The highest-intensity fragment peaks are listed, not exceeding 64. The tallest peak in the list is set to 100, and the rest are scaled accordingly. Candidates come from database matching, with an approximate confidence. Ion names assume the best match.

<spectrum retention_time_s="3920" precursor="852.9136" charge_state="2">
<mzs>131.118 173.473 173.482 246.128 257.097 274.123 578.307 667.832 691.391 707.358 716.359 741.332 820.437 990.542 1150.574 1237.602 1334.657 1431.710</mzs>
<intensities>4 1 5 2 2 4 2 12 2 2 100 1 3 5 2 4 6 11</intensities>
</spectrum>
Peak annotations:
246.128	a2
274.123	b2
578.307	y4
667.832	y11^2
691.391	y5
707.358	y12-H2O^2
716.359	y12^2
820.437	y6
990.542	y8
1150.574	y9
1237.602	y10
1334.657	y11
1431.710	y12
Putative IDs:
#1 LC[Carbamidomethyl]PPSC[Carbamidomethyl]GLEIQFQR (prob. 99%)
PTMs: carbamidomethylation on C2 and carbamidomethylation on C6; Molecular formula: C73H117N21O22S2; Matched intensity: 92%; Cleavages seen: 8 of 13; Observed mass: 1703.813 Da

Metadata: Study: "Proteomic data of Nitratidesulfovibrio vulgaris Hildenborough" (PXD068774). The analysed material came from Nitratidesulfovibrio vulgaris str. Hildenborough. The study examines how the sulfonamide antibiotic sulfamethoxazole (SMX) affects the physiology and proteome of the sulfate-reducing bacterium Nitratidesulfovibrio vulgaris Hildenborough, which transforms SMX anaerobically. Triplicate cultures grown on hydrogen plus acetate with sulfate, with or without 100 µM SMX, and SMX cultures grown with lactate and sulfate were harvested in stationary phase for label-free shotgun proteomics. The sample: strain: Hildenborough DSM 644; material: whole cell pellet; treatment: no sulfamethoxazole; dose: 0 µM; medium: hydrogen, acetate, sulfate; time: day 31, late stationary phase; extract: tryptic digest of crude extract. The digesting enzyme was trypsin. How were the spectra acquired? On Orbitrap Fusion, using HCD.